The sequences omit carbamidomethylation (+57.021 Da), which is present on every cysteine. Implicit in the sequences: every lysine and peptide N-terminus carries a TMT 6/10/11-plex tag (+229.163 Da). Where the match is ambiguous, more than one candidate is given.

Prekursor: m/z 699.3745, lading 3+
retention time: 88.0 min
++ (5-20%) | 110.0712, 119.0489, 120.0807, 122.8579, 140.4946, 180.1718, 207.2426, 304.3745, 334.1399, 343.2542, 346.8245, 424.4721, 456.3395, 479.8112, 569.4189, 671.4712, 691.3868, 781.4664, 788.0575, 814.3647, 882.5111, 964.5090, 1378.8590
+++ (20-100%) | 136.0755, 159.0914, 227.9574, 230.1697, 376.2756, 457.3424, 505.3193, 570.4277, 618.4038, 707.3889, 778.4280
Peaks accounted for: 376.2756 is y1, 505.3193 is y2, 618.4038 is y3, 781.4664 is y4, 882.5111 is y5, 707.3889 is b4, 778.4280 is b5, 964.5090 is b6, 120.0807 is immonium F, 136.0755 is immonium Y, 159.0914 is immonium W, 230.1697 is intact tag
Best match: TTFQAWYSTYLEK
P(correct): 99%
Next best: none
Modifications: only the fixed ones | Theoretical neutral mass: 2095.1032 Da | Share of listed intensity explained: 65% | Species: Drosophila melanogaster | Measured neutral mass: 2095.102 Da | Residues whose order the peaks leave open: T1-Q4, Y7-S8

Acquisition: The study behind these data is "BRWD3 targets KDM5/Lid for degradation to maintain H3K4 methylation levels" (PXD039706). The sample derives from Drosophila melanogaster. The sample: material: embryos; time: 18-24 h after egg laying; extract: anti-HA immunoprecipitation; mixed conditions: BRWD3-HA IP and Oregon-R control IP, 3 replicates each. Protease: trypsin. Tandem mass spectra were obtained on Orbitrap Fusion by means of HCD fragmentation.